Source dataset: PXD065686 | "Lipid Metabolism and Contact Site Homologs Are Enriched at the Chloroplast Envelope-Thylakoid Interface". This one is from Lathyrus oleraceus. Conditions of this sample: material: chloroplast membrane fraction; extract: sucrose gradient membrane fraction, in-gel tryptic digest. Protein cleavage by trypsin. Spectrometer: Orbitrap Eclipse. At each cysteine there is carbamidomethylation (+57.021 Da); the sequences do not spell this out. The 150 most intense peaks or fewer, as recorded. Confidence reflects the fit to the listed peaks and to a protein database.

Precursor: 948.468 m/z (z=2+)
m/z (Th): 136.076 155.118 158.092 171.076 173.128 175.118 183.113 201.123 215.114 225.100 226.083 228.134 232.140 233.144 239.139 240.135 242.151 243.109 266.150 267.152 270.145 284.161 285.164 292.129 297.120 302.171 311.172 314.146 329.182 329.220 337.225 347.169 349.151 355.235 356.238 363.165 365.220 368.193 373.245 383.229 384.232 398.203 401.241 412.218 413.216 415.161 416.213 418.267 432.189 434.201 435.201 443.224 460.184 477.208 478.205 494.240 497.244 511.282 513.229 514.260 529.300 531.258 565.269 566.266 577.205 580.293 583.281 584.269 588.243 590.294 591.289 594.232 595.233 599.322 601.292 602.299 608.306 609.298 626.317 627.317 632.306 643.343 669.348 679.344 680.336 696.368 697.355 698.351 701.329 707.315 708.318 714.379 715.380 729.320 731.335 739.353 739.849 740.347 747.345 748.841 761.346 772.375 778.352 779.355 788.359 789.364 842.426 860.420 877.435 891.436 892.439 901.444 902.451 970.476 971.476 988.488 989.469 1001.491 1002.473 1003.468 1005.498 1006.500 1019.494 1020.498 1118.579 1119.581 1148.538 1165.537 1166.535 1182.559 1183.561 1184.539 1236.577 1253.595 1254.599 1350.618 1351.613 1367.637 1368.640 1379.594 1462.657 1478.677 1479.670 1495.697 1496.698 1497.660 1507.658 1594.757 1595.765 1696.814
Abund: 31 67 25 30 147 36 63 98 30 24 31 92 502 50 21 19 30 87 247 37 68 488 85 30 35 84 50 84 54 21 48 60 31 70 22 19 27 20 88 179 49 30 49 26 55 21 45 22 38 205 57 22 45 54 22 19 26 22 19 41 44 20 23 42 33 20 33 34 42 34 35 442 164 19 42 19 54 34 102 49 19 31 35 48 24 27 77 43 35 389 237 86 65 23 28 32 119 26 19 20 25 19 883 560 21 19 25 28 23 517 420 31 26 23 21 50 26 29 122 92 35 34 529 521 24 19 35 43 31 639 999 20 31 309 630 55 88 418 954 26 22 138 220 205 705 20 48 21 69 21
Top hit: LSTVQNAYQIALCSDGR - secure
Modifications: only the fixed ones | Chemical formula: C79H130N24O28S | Calculated mass: 1894.9207 Da | Intensity explained: 65% | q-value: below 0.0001 | Protein: ABC transporter B member 28 (KIW84_013051, A0A9D5GX69) | Location: 671-687 | Organism: Pisum sativum | Measured neutral mass: 1894.921 Da | Order not fixed by the main ion series: L1-S2
Fragment matches:
136.076,imm(Y)
158.092,y1-NH3
173.128,a2
175.118,y1
183.113,b2-H2O
201.123,b2
215.114,y2-NH3
228.134,int(VQ)
232.140,y2
233.144,y2 M+1
242.151,int(QI)
243.109,int(QN)
284.161,b3-H2O
285.164,b3-H2O M+1
292.129,int(YQ)
302.171,b3
311.172,int(TVQ-H2O)
314.146,int(QNA)
329.182,int(TVQ)
347.169,y3
349.151,int(NAY)
363.165,int(AYQ)
373.245,a4
383.229,b4-H2O
384.232,b4-H2O M+1
401.241,b4
413.216,int(VQNA)
416.213,int(STVQ)
432.189,int(ALCS)
434.201,y4
435.201,y4 M+1
443.224,int(TVQN)
477.208,int(QNAY)
529.300,b5
577.205,y5-NH3
594.232,y5
595.233,y5 M+1
626.317,b6-NH3
627.317,b6-NH3 M+1
643.343,b6
696.368,b7-H2O
697.355,b7-NH3
707.315,y6
708.318,y6 M+1
714.379,b7
715.380,b7 M+1
739.353,y13-H2O^2+
778.352,y7
779.355,y7 M+1
860.420,b8-NH3
877.435,b8
891.436,y8
892.439,y8 M+1
1001.491,y9-H2O
1002.473,y9-NH3
1003.468,y9-NH3 M+1
1005.498,b9
1006.500,b9 M+1
1019.494,y9
1020.498,y9 M+1
1118.579,b10
1119.581,b10 M+1
1165.537,y10-NH3
1166.535,y10-NH3 M+1
1182.559,y10
1236.577,y11-NH3
1253.595,y11
1350.618,y12-NH3
1351.613,y12-NH3 M+1
1367.637,y12
1478.677,y13-NH3
1479.670,y13-NH3 M+1
1495.697,y13
1594.757,y14